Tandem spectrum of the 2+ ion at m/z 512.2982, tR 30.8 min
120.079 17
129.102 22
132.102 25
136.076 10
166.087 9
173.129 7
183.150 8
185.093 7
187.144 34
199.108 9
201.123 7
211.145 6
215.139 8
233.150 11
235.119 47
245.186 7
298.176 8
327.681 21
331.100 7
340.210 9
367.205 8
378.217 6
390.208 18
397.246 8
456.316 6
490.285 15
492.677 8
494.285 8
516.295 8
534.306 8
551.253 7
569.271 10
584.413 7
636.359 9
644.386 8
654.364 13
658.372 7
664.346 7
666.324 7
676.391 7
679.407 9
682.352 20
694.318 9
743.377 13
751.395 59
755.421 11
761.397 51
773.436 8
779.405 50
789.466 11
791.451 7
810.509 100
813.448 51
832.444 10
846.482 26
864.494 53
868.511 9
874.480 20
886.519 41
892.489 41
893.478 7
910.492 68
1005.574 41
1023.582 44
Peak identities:
y1	132.102
y2	233.150
y4	490.285
y7	789.466
y8	886.519
b2	235.119
b5	534.306
b7	791.451
b8	892.489
y2-H2O	215.139
y8-H2O	868.511
b5-H2O	516.295
b6-H2O	644.386
b7-H2O	773.436
b8-H2O	874.480
a8	864.494
precursor	1023.582
PSI internal	298.176
PSIV internal	397.246
Putative peptide: HPSIVKETL (0.95)
Modified residues: none; Monoisotopic mass: 1022.5760 Da; From protein: MMS19 nucleotide excision repair protein homolog (MMS19, Q96T76); Position in protein: 565-573; Species: Homo sapiens; Precursor neutral mass: 1022.582 Da

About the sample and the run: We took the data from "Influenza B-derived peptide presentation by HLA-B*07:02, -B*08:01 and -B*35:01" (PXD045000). The biological source of the sample is Homo sapiens. Conditions of this sample: strain: C1R.B*35:01; material: B-lymphoblastoid cells; genotype: transfected with HLA-B*35:01; treatment: uninfected; extract: HLA class I peptides immunopurified with W6/32 antibody; fraction: pool 5. Which protease was used? None; the peptides were measured undigested. Instrument of acquisition: Q Exactive.